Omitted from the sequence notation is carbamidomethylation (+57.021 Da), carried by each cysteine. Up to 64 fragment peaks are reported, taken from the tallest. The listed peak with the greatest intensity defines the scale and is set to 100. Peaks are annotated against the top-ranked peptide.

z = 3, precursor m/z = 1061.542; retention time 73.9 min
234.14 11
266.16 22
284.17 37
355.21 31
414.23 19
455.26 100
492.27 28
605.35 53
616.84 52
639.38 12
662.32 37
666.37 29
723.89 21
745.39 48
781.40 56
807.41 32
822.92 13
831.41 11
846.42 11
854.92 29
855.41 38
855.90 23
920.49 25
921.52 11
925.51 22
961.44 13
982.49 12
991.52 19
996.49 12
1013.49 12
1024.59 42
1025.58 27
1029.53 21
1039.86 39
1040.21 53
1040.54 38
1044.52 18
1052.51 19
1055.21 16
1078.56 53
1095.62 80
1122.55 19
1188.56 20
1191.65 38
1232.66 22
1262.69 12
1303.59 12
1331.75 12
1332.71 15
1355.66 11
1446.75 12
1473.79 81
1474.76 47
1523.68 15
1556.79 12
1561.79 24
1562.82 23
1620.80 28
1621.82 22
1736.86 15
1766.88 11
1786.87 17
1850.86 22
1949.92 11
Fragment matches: 284.17 y2 +HK; 355.21 y3 +A; 492.27 y4 +H; 605.35 y5 +L; 807.41 y7 +SD; 920.49 y8 +L; 991.52 y9 +A; 1078.56 y10 +S; 1191.65 y11 +L; 1262.69 y12 +A; 1473.79 y14 +PN; 1620.80 y15 +M(+15.99); 1850.86 y17 +DD; 1949.92 y18 +V; 1025.58 b10; 1332.71 b13 +AHV; 855.41 b16^2+ +DDM(+15.99); 996.49 b19^2+ +PNA; 266.16 y2-18; 1786.87 y17-64; 1355.66 y26-17^2+; 846.42 b16-18^2+; 1044.52 b20-17^2+
Best match: (+42.01)-KVADALTNAVAHVDDM(+15.99)PNALSALSDLHAHK
Confidence in the match: tentative, 50%
Not ruled out: none of these (tentative, 50%)
Measured neutral mass: 3181.604 Da

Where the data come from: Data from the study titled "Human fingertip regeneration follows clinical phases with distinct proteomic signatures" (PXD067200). Organism(s): Homo sapiens. Conditions of this sample: material: wound fluid; clinical group: fingertip amputation wound; treatment: silicone finger cap. The peptides come from proteins digested with trypsin. Data acquired on Q Exactive HF.